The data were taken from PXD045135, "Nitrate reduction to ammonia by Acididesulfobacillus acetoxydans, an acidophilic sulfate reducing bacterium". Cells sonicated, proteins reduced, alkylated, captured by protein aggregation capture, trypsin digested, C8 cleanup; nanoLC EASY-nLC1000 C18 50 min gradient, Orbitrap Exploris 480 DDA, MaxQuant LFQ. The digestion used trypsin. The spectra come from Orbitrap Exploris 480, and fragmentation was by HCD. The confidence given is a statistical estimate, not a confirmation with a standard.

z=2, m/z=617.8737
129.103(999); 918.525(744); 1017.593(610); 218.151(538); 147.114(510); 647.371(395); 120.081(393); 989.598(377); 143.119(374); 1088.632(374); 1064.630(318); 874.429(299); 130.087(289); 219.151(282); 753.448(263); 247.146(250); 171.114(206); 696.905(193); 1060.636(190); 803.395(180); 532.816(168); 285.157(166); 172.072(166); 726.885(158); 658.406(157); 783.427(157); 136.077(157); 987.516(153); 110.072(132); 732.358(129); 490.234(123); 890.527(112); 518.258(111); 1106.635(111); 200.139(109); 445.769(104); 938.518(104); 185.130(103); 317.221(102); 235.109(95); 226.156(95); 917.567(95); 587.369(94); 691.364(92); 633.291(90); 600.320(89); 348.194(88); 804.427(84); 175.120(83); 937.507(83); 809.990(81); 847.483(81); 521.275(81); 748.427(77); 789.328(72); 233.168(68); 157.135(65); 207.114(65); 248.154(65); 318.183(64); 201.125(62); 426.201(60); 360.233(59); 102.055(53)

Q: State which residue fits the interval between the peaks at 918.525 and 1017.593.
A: Observed difference: 99.068. Matching residue: valine (V). Residue mass: 99.068.

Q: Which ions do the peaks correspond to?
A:
immonium F 120.081
y1-H2O+ 129.103
y1-NH3+ 130.087
immonium Y 136.077
a2+ 143.119
y1+ 147.114
b2+ 171.114
y2-H2O+ 200.139
y2-NH3+ 201.125
y2+ 218.151
int VF-CO 219.151
int VF 247.146
y3+ 317.221
b3+ 318.183
int VFI 360.233
y9++ 532.816
b5+ 587.369
b6+ 658.406
a8+ 890.527
y8+ 917.567
b8+ 918.525
a9+ 989.598
b9+ 1017.593
a10+ 1060.636
y9+ 1064.630
b10+ 1088.632

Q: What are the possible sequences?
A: AVFIRAPYVAK - 0.99

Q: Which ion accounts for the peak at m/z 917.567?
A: The peak at m/z 917.567 is the ion y8+, which here means the last 8 residues (IRAPYVAK), charge 1+.

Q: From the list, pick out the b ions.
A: b2, b3, b5, b6, b8, b9 and b10.

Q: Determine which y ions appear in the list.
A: y1, y2, y3, y8 and y9.